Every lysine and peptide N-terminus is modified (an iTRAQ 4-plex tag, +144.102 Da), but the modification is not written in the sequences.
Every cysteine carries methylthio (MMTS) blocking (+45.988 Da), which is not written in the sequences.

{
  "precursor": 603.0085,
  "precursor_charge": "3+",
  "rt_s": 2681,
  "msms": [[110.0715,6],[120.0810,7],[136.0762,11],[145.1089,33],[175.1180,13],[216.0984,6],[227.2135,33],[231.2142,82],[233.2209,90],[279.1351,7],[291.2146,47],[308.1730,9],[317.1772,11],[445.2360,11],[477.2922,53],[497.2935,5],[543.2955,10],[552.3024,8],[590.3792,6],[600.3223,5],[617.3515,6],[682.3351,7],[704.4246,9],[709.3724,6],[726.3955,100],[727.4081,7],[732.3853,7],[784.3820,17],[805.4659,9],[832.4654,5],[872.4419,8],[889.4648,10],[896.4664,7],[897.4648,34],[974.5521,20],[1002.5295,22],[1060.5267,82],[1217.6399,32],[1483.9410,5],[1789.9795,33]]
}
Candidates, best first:
  NVRPDYLTNIWK, 0.99
PTMs: only the fixed ones
Molecular formula: C78[13C]6H131N21[15N]2O21
Calculated mass: 1806.0032 Da
Precursor error: +0.3 ppm
Share of listed intensity explained: 41%
Neutral mass: 1806.004 Da
Residues whose order the peaks leave open: N1-D5
Peaks accounted for:
imm. Y: 136.0762
tag ion: 145.1089
y1: 291.2146
b6²⁺: 445.2360
y2: 477.2922
b3-NH3: 497.2935
b8-H2O²⁺: 543.2955
b8²⁺: 552.3024
y3: 590.3792
b9-H2O²⁺: 600.3223
y4: 704.4246
b5-NH3: 709.3724
b5: 726.3955
y5: 805.4659
b6-NH3: 872.4419
b6: 889.4648
b9: 1217.6399

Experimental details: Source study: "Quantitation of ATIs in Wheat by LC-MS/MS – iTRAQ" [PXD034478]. Species in the dataset: Triticum aestivum and Triticum turgidum subsp. durum. Sample details: material: wholemeal flour (grain); extract: total extractable protein (50% 1-propanol, Tris-HCl, DTT), tryptic peptides; itraq mix: control cultivar (114, 116) and ATI-silenced line (115, 117). Protease used: trypsin. Instrument for these spectra: Q Exactive HF.